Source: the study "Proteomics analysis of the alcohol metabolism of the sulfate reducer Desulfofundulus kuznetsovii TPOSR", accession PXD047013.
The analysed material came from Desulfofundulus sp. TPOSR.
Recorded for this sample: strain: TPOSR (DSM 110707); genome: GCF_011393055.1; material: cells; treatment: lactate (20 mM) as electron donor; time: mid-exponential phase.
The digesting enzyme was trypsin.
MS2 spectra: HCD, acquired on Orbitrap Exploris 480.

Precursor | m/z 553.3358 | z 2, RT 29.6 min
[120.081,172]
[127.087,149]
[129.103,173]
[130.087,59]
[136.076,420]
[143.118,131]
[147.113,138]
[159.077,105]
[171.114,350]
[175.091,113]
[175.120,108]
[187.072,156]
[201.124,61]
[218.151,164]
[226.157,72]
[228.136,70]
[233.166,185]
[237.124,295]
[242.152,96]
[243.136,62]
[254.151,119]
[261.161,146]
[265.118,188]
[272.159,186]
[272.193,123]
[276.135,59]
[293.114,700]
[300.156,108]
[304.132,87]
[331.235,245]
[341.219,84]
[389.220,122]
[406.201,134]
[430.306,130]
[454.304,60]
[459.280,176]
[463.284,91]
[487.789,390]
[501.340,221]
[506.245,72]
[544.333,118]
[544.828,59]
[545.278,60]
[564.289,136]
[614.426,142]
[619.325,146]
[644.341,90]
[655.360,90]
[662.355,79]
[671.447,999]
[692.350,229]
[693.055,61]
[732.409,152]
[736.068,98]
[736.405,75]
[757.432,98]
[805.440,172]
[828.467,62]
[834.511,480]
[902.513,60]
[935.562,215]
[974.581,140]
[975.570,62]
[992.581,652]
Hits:
  IGTYGLAVLAK	99%
PTMs: none
Elemental formula: C52H88N12O14
Precursor mass error: +2.5 ppm
Share of listed intensity explained: 59%
Backbone bonds with an ion: 10 of 10
From protein: Methylthioribose-1-phosphate isomerase (mtnA, A0A1M6EJI4)
Protein positions: 247-257
Precursor neutral mass: 1104.657 Da
Order not fixed by the main ion series: none
Peak identities: 147.113 (y1); 218.151 (y2); 331.235 (y3); 430.306 (y4); 501.340 (y5); 614.426 (y6); 671.447 (y7); 834.511 (y8); 935.562 (y9); 992.581 (y10); 171.114 (b2); 272.159 (b3); 129.103 (y1-H2O); 130.087 (y1-NH3); 201.124 (y2-NH3); 459.280 (y9-H2O++); 487.789 (y10-H2O++); 254.151 (b3-H2O); 757.432 (b8-H2O); 143.118 (a2); 544.333 (p-H2O++); 544.828 (p-NH3++); 159.077 (internal-GT); 237.124 (internal-TY-CO); 242.152 (internal-GLA); 265.118 (internal-TY); 341.219 (internal-GLAV); 136.076 (Y immonium)